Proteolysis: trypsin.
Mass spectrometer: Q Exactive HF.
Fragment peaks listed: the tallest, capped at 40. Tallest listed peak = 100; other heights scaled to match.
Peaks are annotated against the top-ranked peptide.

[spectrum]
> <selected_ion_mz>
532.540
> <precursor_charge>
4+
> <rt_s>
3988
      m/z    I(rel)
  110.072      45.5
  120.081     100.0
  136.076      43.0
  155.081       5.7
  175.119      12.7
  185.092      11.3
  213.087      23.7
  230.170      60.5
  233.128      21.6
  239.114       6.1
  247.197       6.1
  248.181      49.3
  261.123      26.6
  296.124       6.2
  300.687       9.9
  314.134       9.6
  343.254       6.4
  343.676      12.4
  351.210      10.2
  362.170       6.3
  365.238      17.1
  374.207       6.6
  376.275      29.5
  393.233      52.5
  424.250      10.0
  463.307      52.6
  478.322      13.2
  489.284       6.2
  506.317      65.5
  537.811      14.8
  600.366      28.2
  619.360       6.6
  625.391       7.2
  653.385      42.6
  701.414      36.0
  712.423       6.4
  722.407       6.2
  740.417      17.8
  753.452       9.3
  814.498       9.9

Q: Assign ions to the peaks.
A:
120.081 immonium F
506.317 b2
230.170 whole tag
463.307 y2
393.233 b1
110.072 immonium H
136.076 immonium Y
653.385 b3
701.414 y4
376.275 y1
600.366 y3
261.123 PY internal
213.087 PD internal
233.128 PY-28 internal
740.417 b4
365.238 a1
537.811 y7^2
478.322 a2
185.092 SP internal
351.210 y4^2
300.687 y3^2
814.498 y5
314.134 PDT internal
625.391 a3
374.207 PYI internal
712.423 a4
362.170 TPY internal
722.407 b4-18
296.124 PDT-18 internal
489.284 y6^2
239.114 TH internal

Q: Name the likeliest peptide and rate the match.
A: [+229.1629]-YIFSPDTPYITHSK[+229.1629] (near certain, 99%)